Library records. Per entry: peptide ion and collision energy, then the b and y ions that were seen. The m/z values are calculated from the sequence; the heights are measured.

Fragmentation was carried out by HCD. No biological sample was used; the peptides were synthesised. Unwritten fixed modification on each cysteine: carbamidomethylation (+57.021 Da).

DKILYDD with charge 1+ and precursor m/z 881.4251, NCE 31
244.129=629 b2; 249.072=70 y2; 357.213=999 b3; 412.135=180 y3; 470.297=749 b4
525.219=150 y4; 633.361=460 b5; 638.303=100 y5; 748.388=260 b6

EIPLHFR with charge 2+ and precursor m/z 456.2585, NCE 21
243.134=100 b2; 322.187=30 y2; 335.195=999 y5++; 391.737=20 y6++; 459.246=60 y3
572.330=30 y4; 669.383=400 y5

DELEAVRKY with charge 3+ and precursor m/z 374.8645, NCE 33
182.081=250 y1; 233.642=30 y3++; 245.077=190 b2; 283.176=70 y4++; 310.176=160 y2
318.695=260 y5++; 383.216=140 y6++; 439.758=100 y7++; 466.277=210 y3; 565.346=280 y4
636.383=999 y5; 765.425=659 y6

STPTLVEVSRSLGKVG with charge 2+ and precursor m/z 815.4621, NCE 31
175.108=32 y2; 189.087=48 b2; 303.203=48 y3; 360.224=95 y4; 387.187=79 b4
500.271=63 b5; 599.340=32 b6; 622.372=63 y12++; 672.896=48 y13++; 716.441=32 y7
721.422=999 y14++; 728.412=79 b14++; 771.946=48 y15++; 777.946=285 b15++; 803.473=159 y8
902.542=143 y9; 1031.584=317 y10; 1070.584=32 b10; 1130.653=317 y11; 1157.616=32 b11
1243.737=95 y12; 1270.700=79 b12; 1327.722=32 b13; 1344.785=63 y13; 1441.837=95 y14
1455.817=32 b14

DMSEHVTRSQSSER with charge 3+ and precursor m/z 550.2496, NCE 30
175.119=48 y1; 247.075=95 b2; 334.107=32 b3; 425.212=32 y7++; 475.736=206 y8++
478.226=32 y4; 478.716=16 b8++; 525.270=301 y9++; 593.800=476 y10++; 600.208=48 b5
658.321=222 y11++; 693.316=111 y6; 699.277=32 b6; 701.837=999 y12++; 737.815=16 b13++

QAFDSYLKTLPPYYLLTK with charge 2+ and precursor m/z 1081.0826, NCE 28
248.160=182 y2; 361.245=91 y3; 474.329=91 y4; 712.294=45 b6; 825.378=45 b7
844.422=91 b14++; 850.487=91 y14++; 897.508=45 y7; 900.964=45 b15++; 981.535=91 y16++
994.561=999 y8; 1054.520=91 b9; 1107.645=136 y9; 1167.604=272 b10; 1208.693=272 y10
1336.787=136 y11; 1449.872=91 y12

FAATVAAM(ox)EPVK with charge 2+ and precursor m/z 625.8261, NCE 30
147.113=160 y1; 219.113=589 b2; 290.150=180 b3; 343.234=170 y3; 391.198=50 b4
430.731=40 y8++; 490.266=50 b5; 619.312=90 y5; 690.349=340 y6; 761.386=999 y7
860.455=410 y8; 961.502=210 y9; 1032.539=230 y10; 1103.577=40 y11